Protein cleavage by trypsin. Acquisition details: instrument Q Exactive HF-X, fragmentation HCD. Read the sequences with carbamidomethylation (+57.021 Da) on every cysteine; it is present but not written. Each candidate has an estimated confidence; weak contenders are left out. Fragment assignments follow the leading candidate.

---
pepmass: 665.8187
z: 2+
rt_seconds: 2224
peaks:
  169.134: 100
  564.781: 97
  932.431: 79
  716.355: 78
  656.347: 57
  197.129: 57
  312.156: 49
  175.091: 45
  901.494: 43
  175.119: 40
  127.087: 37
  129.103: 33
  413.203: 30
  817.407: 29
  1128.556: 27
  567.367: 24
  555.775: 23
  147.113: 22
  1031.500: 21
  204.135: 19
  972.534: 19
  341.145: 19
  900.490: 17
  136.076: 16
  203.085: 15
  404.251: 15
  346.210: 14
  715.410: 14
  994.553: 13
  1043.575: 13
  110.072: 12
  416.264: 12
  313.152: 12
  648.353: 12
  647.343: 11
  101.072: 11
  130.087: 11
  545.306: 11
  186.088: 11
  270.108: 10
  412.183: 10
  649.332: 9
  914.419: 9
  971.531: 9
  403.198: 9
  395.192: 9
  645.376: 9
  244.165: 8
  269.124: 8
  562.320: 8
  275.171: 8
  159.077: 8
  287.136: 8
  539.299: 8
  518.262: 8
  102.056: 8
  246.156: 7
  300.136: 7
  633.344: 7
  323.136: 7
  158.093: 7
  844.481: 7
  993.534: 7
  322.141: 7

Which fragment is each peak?
129.103 (y1-H2O+); 130.087 (y1-NH3+); 147.113 (y1+); 175.091 (a2+); 203.085 (b2+); 204.135 (y2+); 275.171 (y3+); 300.136 (b3+); 312.156 (internal-PVD); 346.210 (y4+); 413.203 (internal-PVDT); 518.262 (y6+); 555.775 (y12-H2O++); 564.781 (y12++); 716.355 (y8+); 817.407 (y9+); 914.419 (y10-H2O+); 932.431 (y10+); 1031.500 (y11+); 1128.556 (y12+)

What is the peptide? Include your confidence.
AMPVDTPTGDAAGK, probability 0.99

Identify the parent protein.
AAA+ ATPase domain-containing protein (Esi_0079_0040, D7G6R8), residues 8 to 21.

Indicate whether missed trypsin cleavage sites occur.
Zero.